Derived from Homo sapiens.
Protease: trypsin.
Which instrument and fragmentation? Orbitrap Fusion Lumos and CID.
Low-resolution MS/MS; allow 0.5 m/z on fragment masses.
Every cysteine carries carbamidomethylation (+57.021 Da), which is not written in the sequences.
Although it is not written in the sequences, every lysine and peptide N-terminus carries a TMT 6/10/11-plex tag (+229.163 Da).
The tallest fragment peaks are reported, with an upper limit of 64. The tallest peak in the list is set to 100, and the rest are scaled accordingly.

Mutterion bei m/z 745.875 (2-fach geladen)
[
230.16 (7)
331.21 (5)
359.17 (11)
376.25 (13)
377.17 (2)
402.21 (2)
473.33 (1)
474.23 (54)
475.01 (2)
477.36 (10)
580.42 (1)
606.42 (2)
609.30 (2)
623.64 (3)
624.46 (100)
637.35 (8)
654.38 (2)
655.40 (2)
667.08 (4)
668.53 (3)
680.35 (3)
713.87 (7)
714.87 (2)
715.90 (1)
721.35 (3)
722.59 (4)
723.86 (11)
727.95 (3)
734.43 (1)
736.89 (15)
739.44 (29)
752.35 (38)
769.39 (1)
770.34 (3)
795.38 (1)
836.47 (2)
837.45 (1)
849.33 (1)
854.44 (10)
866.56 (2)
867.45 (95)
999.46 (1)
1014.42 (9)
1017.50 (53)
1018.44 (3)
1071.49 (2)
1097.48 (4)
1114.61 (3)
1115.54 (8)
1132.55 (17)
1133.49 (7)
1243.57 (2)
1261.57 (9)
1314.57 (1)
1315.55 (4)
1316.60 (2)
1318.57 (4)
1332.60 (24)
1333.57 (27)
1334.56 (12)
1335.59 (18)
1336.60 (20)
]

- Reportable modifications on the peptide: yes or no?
  No, nothing to report.

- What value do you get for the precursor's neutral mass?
  Evaluating 2 × (m/z − 1.00728) gives 1489.735 Da.

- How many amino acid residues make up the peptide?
  Length: 8 residues.

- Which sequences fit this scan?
  EDYDDFTK, 99%

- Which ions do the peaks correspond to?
  331.21,a1
359.17,b1
376.25,y1
377.17,y1 isotope
474.23,b2
477.36,y2
606.42,y3-H2O
609.30,a3
624.46,y3
637.35,b3
721.35,y4-H2O
736.89,precursor-H2O++
739.44,y4
752.35,b4
836.47,y5-H2O
849.33,b5-H2O
854.44,y5
867.45,b5
1014.42,b6
1017.50,y6
1018.44,y6 isotope
1097.48,b7-H2O
1114.61,y7-H2O
1115.54,b7 or y7-NH3
1132.55,y7
1133.49,y7 isotope

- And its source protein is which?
  Zinc finger CCCH domain-containing protein 4 (ZC3H4, Q9UPT8), residues 215 to 222.

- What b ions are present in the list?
  b1, b2, b3, b4, b5 and b6.

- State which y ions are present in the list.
  y1, y2, y3, y4, y5, y6 and y7.

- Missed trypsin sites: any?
  The peptide contains none.